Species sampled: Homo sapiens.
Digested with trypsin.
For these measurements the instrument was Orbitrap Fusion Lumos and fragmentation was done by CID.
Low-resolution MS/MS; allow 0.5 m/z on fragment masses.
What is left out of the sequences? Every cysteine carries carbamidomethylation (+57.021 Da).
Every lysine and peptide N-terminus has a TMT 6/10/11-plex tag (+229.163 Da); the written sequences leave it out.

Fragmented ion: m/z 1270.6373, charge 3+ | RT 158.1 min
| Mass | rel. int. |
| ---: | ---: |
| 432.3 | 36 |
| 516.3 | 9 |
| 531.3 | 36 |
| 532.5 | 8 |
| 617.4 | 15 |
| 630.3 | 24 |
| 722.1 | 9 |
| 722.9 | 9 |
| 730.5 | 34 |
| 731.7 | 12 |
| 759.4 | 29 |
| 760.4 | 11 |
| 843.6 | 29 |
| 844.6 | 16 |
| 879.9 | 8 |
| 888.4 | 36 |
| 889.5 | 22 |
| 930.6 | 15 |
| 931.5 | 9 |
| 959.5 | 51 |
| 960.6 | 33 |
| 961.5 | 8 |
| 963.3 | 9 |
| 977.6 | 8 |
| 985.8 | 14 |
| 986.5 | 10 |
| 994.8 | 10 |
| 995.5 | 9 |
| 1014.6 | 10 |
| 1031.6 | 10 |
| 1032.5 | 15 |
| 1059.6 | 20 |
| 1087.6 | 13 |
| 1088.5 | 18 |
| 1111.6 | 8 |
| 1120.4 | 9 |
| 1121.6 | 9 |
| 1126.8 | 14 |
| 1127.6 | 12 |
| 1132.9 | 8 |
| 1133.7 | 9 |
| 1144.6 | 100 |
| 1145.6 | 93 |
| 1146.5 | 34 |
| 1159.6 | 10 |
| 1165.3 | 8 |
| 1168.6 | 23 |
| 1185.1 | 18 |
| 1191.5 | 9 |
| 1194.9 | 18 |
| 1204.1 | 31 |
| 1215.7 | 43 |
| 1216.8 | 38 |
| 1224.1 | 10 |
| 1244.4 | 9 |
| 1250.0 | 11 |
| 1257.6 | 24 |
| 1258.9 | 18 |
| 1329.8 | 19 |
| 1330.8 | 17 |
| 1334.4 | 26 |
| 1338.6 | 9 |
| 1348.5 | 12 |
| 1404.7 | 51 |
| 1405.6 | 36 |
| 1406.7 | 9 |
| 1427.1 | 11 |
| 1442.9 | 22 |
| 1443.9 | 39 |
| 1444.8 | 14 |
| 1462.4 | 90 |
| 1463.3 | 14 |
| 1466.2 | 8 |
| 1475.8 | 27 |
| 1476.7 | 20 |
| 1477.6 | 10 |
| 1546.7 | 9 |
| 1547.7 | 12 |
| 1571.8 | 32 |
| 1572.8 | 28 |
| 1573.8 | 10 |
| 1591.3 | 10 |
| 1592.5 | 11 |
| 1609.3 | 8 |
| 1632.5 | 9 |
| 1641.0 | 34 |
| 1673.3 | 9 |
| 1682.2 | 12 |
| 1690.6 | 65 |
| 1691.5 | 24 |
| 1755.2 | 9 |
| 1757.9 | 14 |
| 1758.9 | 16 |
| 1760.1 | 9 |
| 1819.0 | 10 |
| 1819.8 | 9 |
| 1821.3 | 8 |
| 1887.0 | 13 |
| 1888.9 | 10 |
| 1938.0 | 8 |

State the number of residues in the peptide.
34 amino acid residues.

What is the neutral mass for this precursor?
Mass (neutral) 3808.890 Da, computed as (m/z − 1.00728) × 3.

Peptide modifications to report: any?
Reportable modification: yes; oxidation on M23.

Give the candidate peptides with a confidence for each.
ASGATILSTLANLEGEETFEAAM[Oxidation]LGQAEEVVQER (99%)

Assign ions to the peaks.
432.3 -> y3 | 531.3 -> y4 | 630.3 -> y5 | 759.4 -> y6 | 888.4 -> y7 | 959.5 -> y8 | 1087.6 -> y9 | 1144.6 -> y10 | 1257.6 -> y11 | 1404.7 -> y12 | 1475.8 -> y13 | 1546.7 -> y14 | 1755.2 -> y33++ | 516.3 -> b4 | 617.4 -> b5 | 730.5 -> b6 | 843.6 -> b7 | 930.6 -> b8 | 1031.6 -> b9 | 1215.7 -> b11 | 1329.8 -> b12 | 1442.9 -> b13 | 1571.8 -> b14 | 1757.9 -> b16 | 1887.0 -> b17 | 994.8 -> b18++ | 1132.9 -> b20++ | 1204.1 -> b22++ | 1591.3 -> b29++ | 532.5 -> y4 iso1 | 731.7 -> b6 iso1 | 760.4 -> y6 iso1 | 844.6 -> b7 iso1 | 889.5 -> y7 iso1 | 931.5 -> b8 iso1 | 960.6 -> y8 iso1 | 1216.8 -> b11 iso1 | 1330.8 -> b12 iso1 | 1405.6 -> y12 iso1 | 1476.7 -> y13 iso1 | 1572.8 -> b14 iso1 | 1758.9 -> b16 iso1